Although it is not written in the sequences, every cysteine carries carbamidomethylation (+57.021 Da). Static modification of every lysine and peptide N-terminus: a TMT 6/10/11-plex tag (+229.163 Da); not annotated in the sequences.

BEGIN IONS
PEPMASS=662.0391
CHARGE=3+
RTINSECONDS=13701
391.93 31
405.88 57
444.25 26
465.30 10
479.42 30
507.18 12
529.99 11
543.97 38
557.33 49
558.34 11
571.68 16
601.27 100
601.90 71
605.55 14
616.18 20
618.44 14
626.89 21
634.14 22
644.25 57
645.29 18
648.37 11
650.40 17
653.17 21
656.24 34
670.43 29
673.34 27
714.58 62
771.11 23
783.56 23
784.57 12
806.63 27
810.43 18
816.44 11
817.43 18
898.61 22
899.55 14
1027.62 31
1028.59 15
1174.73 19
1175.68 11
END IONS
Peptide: GELSGHFEDLLLAVVR (prob. 99%)
Chemical formula: C87[13C]4H147N22[15N]O26
Calculated mass: 1983.0992 Da
Error: -1.9 ppm
Share of listed intensity explained: 60%
Bond coverage: 9 of 15
From protein: Annexin A3 (Anxa3, P14669)
Position in protein: 231-246
Organism: Rattus norvegicus
Precursor neutral mass: 1983.095 Da
Explained peaks: 405.88 = b6^2; 444.25 = y4; 479.42 = b7^2; 543.97 = b8^2; 557.33 = y5; 558.34 = y5 M+1; 601.27 = b9^2; 670.43 = y6; 673.34 = b5; 714.58 = b11^2; 771.11 = b12^2; 783.56 = y7; 784.57 = y7 M+1; 806.63 = b13^2; 810.43 = b6; 898.61 = y8; 899.55 = y8 M+1; 1027.62 = y9; 1028.59 = y9 M+1; 1174.73 = y10; 1175.68 = y10 M+1

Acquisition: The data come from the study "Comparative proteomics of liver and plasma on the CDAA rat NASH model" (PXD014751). Sample: Rattus norvegicus. Recorded for this sample: strain: Han Wistar (RjHan:WI); time: 12 weeks on diet; diet: CDAA and CSAA animals mixed in one TMT plex. Proteins were proteolysed with trypsin. Instrument: Orbitrap Fusion Lumos; fragmentation: CID. Expect fragment mass errors of up to 0.5 m/z.